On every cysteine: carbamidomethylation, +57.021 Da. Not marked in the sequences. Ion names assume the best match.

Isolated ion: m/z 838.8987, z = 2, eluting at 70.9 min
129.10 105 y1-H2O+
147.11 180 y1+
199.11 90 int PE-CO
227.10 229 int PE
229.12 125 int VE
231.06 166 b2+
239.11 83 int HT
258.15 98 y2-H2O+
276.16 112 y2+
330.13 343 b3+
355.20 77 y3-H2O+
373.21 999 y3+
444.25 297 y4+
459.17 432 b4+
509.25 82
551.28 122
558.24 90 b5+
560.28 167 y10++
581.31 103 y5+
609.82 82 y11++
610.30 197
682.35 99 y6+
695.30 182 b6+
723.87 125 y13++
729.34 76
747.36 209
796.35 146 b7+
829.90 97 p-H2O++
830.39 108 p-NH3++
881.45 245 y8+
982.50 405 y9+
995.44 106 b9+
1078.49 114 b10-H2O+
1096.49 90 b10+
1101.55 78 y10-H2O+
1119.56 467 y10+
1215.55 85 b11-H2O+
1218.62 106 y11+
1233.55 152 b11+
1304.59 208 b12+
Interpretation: DDVEVHTAQTHAPEK
Reliability: secure
Modifications: none
Formula: C70H109N21O27
Calculated mass: 1675.7802 Da
Error: +1.6 ppm
Matched intensity: 91%
Order not fixed by the main ion series: A8-Q9

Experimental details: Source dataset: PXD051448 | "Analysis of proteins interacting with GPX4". Sample organism: Homo sapiens. The sample: strain: A375; material: cell lysate; genotype: empty vector; extract: anti-Flag immunoprecipitation. The proteins underwent trypsin digestion. Note that the data were acquired on LTQ Orbitrap with HCD fragmentation.